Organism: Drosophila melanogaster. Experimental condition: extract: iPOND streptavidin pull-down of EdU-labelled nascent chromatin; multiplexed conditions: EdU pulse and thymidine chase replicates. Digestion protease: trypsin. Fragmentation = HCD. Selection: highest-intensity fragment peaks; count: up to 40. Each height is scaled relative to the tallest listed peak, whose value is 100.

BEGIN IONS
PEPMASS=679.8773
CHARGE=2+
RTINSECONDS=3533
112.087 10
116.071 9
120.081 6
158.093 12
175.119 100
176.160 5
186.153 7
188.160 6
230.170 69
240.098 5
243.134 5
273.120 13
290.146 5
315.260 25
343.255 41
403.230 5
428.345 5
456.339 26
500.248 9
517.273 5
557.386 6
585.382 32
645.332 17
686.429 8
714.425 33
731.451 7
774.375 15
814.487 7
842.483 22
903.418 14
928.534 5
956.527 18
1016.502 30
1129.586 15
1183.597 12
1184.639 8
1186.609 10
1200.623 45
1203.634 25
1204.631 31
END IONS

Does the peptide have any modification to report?
Yes, this peptide carries a TMT 6/10/11-plex tag on the N-terminus.

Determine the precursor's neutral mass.
1357.740 Da = 2 × (m/z − 1.00728).

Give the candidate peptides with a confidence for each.
[+229.1629]-LIEEQNLDR
Confidence: 0.99

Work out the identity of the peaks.
y1 at 175.119; cleaved tag at 230.170; b1 at 343.255; b4 at 714.425; b3 at 585.382; y8 at 1016.502; b2 at 456.339; a1 at 315.260; b5 at 842.483; b6 at 956.527; y5 at 645.332; y6 at 774.375; y7 at 903.418; y2-NH3 at 273.120; y1-NH3 at 158.093; imm. R-NH3 at 112.087; y4-NH3 at 500.248; b8 at 1184.639; a4 at 686.429; a5 at 814.487; a3 at 557.386; a2 at 428.345; internal-IE at 243.134; y3 at 403.230; a6 at 928.534; y4 at 517.273; y2 at 290.146

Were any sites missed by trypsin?
Zero.

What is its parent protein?
Cytochrome c oxidase assembly factor 3, mitochondrial (Ccdc56, P0DKM0), residues 29 to 37.

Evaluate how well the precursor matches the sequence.
Computed m/z 679.8775, giving -0.3 ppm error.

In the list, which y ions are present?
y1, y2, y3, y4, y5, y6, y7 and y8.